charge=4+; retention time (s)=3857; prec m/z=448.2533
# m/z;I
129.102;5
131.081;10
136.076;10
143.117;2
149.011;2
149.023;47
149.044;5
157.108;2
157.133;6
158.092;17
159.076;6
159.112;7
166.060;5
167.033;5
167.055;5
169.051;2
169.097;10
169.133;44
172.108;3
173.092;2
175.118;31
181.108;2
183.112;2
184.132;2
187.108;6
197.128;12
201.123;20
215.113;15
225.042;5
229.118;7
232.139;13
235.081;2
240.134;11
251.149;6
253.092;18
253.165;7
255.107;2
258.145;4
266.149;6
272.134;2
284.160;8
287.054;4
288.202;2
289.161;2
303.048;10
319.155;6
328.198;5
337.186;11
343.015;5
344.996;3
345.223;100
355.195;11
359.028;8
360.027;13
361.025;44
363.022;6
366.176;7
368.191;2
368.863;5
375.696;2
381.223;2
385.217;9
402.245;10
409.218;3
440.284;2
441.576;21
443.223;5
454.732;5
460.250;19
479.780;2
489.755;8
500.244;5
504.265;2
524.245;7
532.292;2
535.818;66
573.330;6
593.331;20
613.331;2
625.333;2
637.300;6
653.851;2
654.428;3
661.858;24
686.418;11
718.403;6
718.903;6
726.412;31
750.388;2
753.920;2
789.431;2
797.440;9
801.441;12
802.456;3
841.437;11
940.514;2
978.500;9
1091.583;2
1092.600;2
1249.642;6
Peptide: PVSAIHDIRDLLDIGR
Chance of being right: 99%
Modified residues: none
Chemical formula: C78H132N24O24
Theoretical neutral mass: 1788.9846 Da
Precursor error: -0.3 ppm
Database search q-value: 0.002
Source protein: Complement factor B (CFB, A0A6I9ILQ5)
Location: 398-413
Precursor neutral mass: 1788.984 Da
Termini: one end was not made by the enzyme
Order not fixed by the main ion series: P1-V2, I8-R9
Fragment assignments: 131.081 (int. SA-CO), 157.108 (y1-H2O), 158.092 (y1-NH3), 159.076 (int. SA), 159.112 (int. VS-CO), 169.097 (int. VS-H2O), 169.133 (a2), 175.118 (y1), 187.108 (int. VS), 197.128 (b2), 201.123 (int. DI-CO), 215.113 (y2-NH3), 229.118 (int. DI), 232.139 (y2), 240.134 (int. VSA-H2O), 251.149 (int. IH), 253.092 (int. HD), 258.145 (int. VSA), 266.149 (b3-H2O), 272.134 (int. RD), 284.160 (b3), 328.198 (y3-NH3), 337.186 (b4-H2O), 345.223 (y3), 355.195 (b4), 366.176 (int. IHD), 368.863 (b10+++), 385.217 (int. DIR), 409.218 (int. SAIH), 441.576 (y11+++), 443.223 (y4-NH3), 460.250 (y4), 500.244 (int. DIRD), 535.818 (y9++), 573.330 (y5), 593.331 (y10++), 661.858 (y11++), 686.418 (y6), 718.403 (y12++), 718.903 (y12++ isotope), 753.920 (y13++), 797.440 (y14++), 801.441 (y7), 940.514 (y8-NH3)

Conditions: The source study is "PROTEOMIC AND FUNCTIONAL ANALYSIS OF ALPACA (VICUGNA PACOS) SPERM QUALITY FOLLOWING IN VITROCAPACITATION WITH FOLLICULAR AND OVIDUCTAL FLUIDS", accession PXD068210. Sample origin: Vicugna pacos. The sample: material: follicular fluid; time: preovulatory (7-9 mm follicles). Protein digestion was performed with trypsin. Measured on Q Exactive (HCD).